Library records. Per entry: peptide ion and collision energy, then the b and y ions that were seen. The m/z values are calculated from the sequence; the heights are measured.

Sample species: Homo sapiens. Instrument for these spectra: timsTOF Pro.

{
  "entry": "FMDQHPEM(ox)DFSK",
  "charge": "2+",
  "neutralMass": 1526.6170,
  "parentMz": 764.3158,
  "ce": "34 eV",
  "mz": [234.145,381.213,394.143,496.240,522.202,659.261,772.318,869.371,1147.418,1249.515,1294.487],
  "RelativeIntensity": [92,60,46,70,8,42,57,100,42,25,48],
  "assignment": ["y2+","y3+","b3+","y4+","b4+","b5+","y6+","y7+","b9+","y10+","b10+"]
}

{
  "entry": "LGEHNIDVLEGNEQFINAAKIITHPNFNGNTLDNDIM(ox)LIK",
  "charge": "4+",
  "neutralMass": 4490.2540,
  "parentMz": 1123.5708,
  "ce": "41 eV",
  "mz": [551.257,664.341,710.839,779.368,991.521,1033.003,1120.563,1398.739],
  "RelativeIntensity": [56,14,100,30,60,17,48,5],
  "assignment": ["b5+","b6+","b13++","b7+","b9+","b19++","b10+","y25++"]
}

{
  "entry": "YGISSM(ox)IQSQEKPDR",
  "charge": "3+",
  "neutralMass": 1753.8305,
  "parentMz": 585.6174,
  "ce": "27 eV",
  "mz": [221.092,334.176,387.199,430.217,494.246,515.294,624.306,644.336,655.276,667.822,711.338,767.880,768.360,772.395,796.391,859.427,987.485,1100.569,1334.637],
  "RelativeIntensity": [68,61,71,81,100,41,62,65,61,56,74,74,70,31,41,25,27,78,30],
  "assignment": ["b2+","b3+","y3+","y7++","y8++","y4+","y10++","y5+","b6+","y11++","y12++","y13++","b7+","y6+","y14++","y7+","y8+","y9+","y11+"]
}

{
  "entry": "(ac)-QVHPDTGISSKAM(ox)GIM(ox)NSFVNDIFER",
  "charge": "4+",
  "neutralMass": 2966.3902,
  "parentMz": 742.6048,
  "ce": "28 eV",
  "mz": [446.730,451.230,563.780,564.314,620.801,632.320,679.341,720.331,734.348,779.372,793.384,864.408,892.452,921.430,964.946,1038.480,1039.488,1039.521,1126.553],
  "RelativeIntensity": [49,35,54,51,37,40,31,50,100,30,41,28,25,45,62,23,71,27,20],
  "assignment": ["y7++","y3+","y9++","y4+","y10++","b12++","y5+","b6+","b14++","y13++","y6+","b16++","y7+","b17++","b18++","b19++","y18++","y8+","y9+"]
}

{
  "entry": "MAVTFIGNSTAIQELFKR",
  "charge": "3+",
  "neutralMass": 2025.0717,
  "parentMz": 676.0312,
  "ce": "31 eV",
  "mz": [303.214,403.201,653.859,663.353,682.370,692.409,738.912,812.446,820.468,862.970,912.504,948.023,1004.589],
  "RelativeIntensity": [48,51,56,63,48,34,41,49,40,100,61,71,15],
  "assignment": ["y2+","b4+","y11++","b6+","y12++","y5+","y13++","y14++","y6+","y15++","y16++","y17++","y8+"]
}

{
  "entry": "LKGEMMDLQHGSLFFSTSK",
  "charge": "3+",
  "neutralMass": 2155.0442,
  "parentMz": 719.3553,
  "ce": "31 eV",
  "mz": [242.186,415.226,592.284,690.331,720.852,799.388,911.437,916.477,961.961],
  "RelativeIntensity": [52,44,62,54,11,43,83,68,100],
  "assignment": ["b2+","y7++","b10++","b6+","b13++","y14++","b16++","y8+","b17++"]
}